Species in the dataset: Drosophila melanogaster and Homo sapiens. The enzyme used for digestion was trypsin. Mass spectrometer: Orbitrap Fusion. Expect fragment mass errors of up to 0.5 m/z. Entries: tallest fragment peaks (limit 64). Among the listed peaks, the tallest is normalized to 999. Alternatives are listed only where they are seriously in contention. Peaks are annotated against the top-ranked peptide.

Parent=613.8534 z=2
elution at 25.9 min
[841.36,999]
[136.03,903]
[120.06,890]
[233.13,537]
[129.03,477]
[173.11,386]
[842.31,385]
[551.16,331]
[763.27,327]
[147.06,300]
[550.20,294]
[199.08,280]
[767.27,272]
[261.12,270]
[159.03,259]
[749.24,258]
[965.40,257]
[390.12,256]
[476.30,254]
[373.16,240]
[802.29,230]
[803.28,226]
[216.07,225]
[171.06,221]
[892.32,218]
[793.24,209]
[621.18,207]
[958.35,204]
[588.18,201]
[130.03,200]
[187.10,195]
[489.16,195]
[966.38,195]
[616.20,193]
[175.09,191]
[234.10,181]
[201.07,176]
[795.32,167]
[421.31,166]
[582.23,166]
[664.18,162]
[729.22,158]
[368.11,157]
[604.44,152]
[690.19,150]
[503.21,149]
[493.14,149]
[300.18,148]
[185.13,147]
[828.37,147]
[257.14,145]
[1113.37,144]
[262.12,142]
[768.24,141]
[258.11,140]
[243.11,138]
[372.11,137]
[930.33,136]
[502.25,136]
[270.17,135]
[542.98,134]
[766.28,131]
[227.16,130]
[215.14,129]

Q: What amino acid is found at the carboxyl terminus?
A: The residue is lysine (K).

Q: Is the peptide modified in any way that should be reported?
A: None to report.

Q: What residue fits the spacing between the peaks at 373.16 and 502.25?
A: The separation is 129.09, consistent with glutamate (E) at residue mass 129.04.

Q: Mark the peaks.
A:
mz,ion
129.03,y1-H2O
147.06,y1
171.06,b2
243.11,y2-NH3
368.11,b4-H2O
373.16,y3
421.31,y7^2
502.25,y4
841.36,y7
842.31,y7 isotope
1113.37,y10

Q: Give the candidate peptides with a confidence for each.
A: LGSQPLEELLK
Conf.: 0.99
Alternative assignments: none found

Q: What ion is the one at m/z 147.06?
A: That peak, m/z 147.06, is y1: the last residue (K), charge 1+.